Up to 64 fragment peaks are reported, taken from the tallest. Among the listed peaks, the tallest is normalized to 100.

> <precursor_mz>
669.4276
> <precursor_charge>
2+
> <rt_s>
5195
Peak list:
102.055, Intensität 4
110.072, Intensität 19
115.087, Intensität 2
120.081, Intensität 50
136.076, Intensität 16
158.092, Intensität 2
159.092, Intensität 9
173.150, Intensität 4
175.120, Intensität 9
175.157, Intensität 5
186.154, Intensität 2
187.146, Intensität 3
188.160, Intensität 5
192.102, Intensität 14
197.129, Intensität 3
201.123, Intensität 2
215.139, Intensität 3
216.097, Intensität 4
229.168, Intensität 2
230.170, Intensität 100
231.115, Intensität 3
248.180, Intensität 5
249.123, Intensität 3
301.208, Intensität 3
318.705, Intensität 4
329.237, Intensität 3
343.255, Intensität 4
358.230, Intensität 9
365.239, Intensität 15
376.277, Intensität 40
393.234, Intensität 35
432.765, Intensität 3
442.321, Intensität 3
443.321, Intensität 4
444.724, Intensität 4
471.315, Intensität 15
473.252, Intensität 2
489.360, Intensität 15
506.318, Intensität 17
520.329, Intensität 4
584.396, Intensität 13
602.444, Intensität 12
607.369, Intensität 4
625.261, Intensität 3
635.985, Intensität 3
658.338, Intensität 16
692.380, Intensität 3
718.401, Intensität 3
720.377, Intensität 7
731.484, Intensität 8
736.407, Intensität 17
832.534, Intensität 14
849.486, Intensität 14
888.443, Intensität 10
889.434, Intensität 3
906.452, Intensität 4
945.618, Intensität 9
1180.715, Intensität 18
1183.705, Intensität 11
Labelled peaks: 376.277 is y1 | 489.360 is y2 | 602.444 is y3 | 731.484 is y4 | 832.534 is y5 | 945.618 is y6 | 393.234 is b1 | 506.318 is b2 | 607.369 is b3 | 736.407 is b4 | 849.486 is b5 | 718.401 is b4-H2O | 365.239 is a1 | 102.055 is Imm-E | 136.076 is Imm-Y | 230.170 is whole tag
Top candidate: [+229.1629]-YITELLK[+229.1629]
Conf.: high
Alternatives: none
PTMs: a TMT 6/10/11-plex tag on the N-terminus and a TMT 6/10/11-plex tag on K7
Chemical formula: C58[13C]8H110N10[15N]2O16
Matched intensity: 52%
Cleavages seen: 6 of 6
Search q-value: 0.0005
Source protein: Vitellogenin domain-containing protein (APOB, A0ABI7X5H2)
Species: Felis catus
Observed mass: 1336.841 Da
Residues whose order the peaks leave open: none

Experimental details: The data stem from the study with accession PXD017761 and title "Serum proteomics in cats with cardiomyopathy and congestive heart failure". The sample was prepared from Felis catus. Experimental condition: material: serum. Digest: trypsin. Mass spectrometer used: Q Exactive.